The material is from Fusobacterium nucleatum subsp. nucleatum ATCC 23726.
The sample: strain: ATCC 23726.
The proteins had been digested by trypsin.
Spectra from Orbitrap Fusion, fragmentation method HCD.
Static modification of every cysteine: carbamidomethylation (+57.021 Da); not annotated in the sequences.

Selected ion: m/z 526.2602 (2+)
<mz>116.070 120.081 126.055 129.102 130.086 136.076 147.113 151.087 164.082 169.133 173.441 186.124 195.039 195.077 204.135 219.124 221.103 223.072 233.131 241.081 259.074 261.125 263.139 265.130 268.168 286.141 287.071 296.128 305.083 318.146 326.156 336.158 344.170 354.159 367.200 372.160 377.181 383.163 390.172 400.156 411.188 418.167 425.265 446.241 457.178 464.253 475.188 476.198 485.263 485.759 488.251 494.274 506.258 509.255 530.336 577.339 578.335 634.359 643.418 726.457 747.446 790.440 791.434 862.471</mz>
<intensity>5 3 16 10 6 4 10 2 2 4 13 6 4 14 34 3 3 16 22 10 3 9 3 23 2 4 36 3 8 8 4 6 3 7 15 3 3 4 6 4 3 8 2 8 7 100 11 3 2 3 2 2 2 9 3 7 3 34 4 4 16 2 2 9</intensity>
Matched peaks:
- 129.102: y1-H2O
- 130.086: y1-NH3
- 136.076: Y immonium
- 147.113: y1
- 186.124: y2-H2O
- 204.135: y2
- 233.131: PY-CO internal
- 241.081: b2-CH4SO
- 261.125: PY internal
- 268.168: GLP internal
- 286.141: DLG internal
- 287.071: b2-H2O
- 305.083: b2
- 318.146: PYG internal
- 367.200: y3
- 390.172: a3
- 400.156: b3-H2O
- 411.188: b4-CH4SO
- 418.167: b3
- 446.241: y4-H2O
- 457.178: b4-H2O
- 464.253: y4
- 475.188: b4
- 577.339: y5
- 634.359: y6
- 747.446: y7
- 862.471: y8
Candidate sequences:
1) [+42.0106]-M[+15.9949]DLGLPYGK | high, 90%
Modified residues: acetylation on the N-terminus and oxidation on M1 | Elemental formula: C47H74N10O15S | Error: +0.3 ppm | Explained intensity: 67% | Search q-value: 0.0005 | From protein: Acyl-CoA dehydrogenase, C-terminal domain protein (acdA, D5REL3) | Residues: 304-312 | Neutral mass: 1050.506 Da | Order not shown by the fragments: none